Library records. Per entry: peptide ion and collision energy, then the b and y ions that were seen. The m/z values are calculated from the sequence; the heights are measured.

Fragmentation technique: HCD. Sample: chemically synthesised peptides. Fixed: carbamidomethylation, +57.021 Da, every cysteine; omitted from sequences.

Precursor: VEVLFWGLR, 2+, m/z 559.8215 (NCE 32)
mz:175.119 ab:8 (y1)
mz:229.118 ab:100 (b2)
mz:288.203 ab:2 (y2)
mz:328.187 ab:29 (b3)
mz:339.690 ab:2 (y5++)
mz:345.224 ab:14 (y3)
mz:441.271 ab:2 (b4)
mz:531.304 ab:31 (y4)
mz:678.372 ab:61 (y5)
mz:791.456 ab:56 (y6)
mz:890.525 ab:66 (y7)
mz:1019.567 ab:12 (y8)

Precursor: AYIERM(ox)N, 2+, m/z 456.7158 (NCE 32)
mz:133.061 ab:4 (y1)
mz:235.108 ab:32 (b2)
mz:280.096 ab:4 (y2)
mz:339.666 ab:6 (y5++)
mz:421.197 ab:2 (y6++)
mz:436.197 ab:18 (y3)
mz:565.240 ab:67 (y4)
mz:633.336 ab:3 (b5)
mz:678.324 ab:100 (y5)
mz:841.387 ab:7 (y6)

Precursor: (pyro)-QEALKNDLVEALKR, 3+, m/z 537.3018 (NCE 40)
mz:175.119 ab:45 (y1)
mz:208.653 ab:3 (y3++)
mz:241.082 ab:6 (b2)
mz:244.171 ab:7 (y4++)
mz:303.214 ab:13 (y2)
mz:308.692 ab:4 (y5++)
mz:312.119 ab:8 (b3)
mz:358.227 ab:5 (y6++)
mz:391.688 ab:5 (b7++)
mz:416.298 ab:18 (y3)
mz:425.203 ab:6 (b4)
mz:487.335 ab:51 (y4)
mz:553.298 ab:3 (b5)
mz:593.351 ab:5 (y10++)
mz:616.378 ab:100 (y5)
mz:667.341 ab:7 (b6)
mz:715.446 ab:35 (y6)
mz:782.368 ab:69 (b7)
mz:828.530 ab:5 (y7)
mz:895.452 ab:10 (b8)
mz:943.557 ab:2 (y8)
mz:1057.600 ab:6 (y9)